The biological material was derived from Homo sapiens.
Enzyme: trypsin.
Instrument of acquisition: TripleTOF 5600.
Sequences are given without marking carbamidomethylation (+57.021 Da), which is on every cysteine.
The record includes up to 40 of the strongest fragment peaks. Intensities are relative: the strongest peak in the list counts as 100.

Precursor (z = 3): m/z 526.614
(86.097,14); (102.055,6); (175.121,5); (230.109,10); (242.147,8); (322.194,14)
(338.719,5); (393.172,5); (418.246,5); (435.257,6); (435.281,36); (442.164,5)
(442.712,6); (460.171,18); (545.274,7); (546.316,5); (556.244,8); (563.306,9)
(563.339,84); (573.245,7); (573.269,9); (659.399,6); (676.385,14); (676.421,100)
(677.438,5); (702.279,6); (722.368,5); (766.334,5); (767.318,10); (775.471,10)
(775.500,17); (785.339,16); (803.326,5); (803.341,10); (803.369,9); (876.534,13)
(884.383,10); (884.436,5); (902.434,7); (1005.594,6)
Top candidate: TQDDIETVLQLFR (prob. 99%)
Molecular formula: C69H112N18O24 | Calculated monoisotopic mass: 1576.8097 Da | Backbone bonds with an ion: 10 of 12 | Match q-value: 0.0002 | Protein match: KN motif and ankyrin repeat domain-containing protein 2 (KANK2, Q63ZY3) | Protein's organism: Homo sapiens | Order taken from the database: T1-Q2
Peak annotations:
(86.097,14) "imm. L/I"; (102.055,6) "imm. E"; (175.121,5) "y1"; (230.109,10) "b2"; (242.147,8) "n/a"; (322.194,14) "y2"
(338.719,5) "y5++"; (393.172,5) "n/a"; (418.246,5) "y3-NH3"; (435.257,6) "n/a"; (435.281,36) "y3"; (442.164,5) "b4-H2O"
(442.712,6) "n/a"; (460.171,18) "b4"; (545.274,7) "n/a"; (546.316,5) "y4-NH3"; (556.244,8) "n/a"; (563.306,9) "n/a"
(563.339,84) "y4"; (573.245,7) "b5"; (573.269,9) "n/a"; (659.399,6) "y5-NH3"; (676.385,14) "n/a"; (676.421,100) "y5"
(677.438,5) "n/a"; (702.279,6) "n/a"; (722.368,5) "n/a"; (766.334,5) "n/a"; (767.318,10) "n/a"; (775.471,10) "y6"
(775.500,17) "n/a"; (785.339,16) "b7-H2O"; (803.326,5) "n/a"; (803.341,10) "b7"; (803.369,9) "n/a"; (876.534,13) "y7"
(884.383,10) "b8-H2O"; (884.436,5) "n/a"; (902.434,7) "n/a"; (1005.594,6) "y8"